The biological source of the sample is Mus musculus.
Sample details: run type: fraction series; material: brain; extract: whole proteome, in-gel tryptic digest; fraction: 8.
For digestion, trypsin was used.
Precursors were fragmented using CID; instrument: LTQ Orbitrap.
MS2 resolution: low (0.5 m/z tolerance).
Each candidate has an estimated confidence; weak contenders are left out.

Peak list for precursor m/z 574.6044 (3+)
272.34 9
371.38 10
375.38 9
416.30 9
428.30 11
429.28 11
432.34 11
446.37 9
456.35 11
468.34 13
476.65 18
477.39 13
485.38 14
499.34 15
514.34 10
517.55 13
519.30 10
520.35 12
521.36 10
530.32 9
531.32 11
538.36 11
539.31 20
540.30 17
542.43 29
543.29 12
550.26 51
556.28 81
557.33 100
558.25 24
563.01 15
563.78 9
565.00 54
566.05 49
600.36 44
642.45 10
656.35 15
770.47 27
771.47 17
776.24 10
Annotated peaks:
- b7, 770.47
- b7 M+1, 771.47
- y5, 656.35
- y3, 432.34
- y7^2 or a4, 428.30
- b4, 456.35
- b6, 642.45
- y4, 519.30
- b5^2, 272.34
Candidates: {"RPSDSVQPAQHSPC[Carbamidomethyl]R": "highly likely, 90%"}
Mods: carbamidomethylation on C14
Formula: C69H112N26O24S
Backbone bonds with an ion: 7 of 14
Protein: Rhotekin (Rtkn, Q8C6B2)
Residues: 104-118
Protein's organism: Mus musculus
Observed mass: 1720.791 Da
Order not shown by the fragments: R1-D4, P8-Q10, P13-R15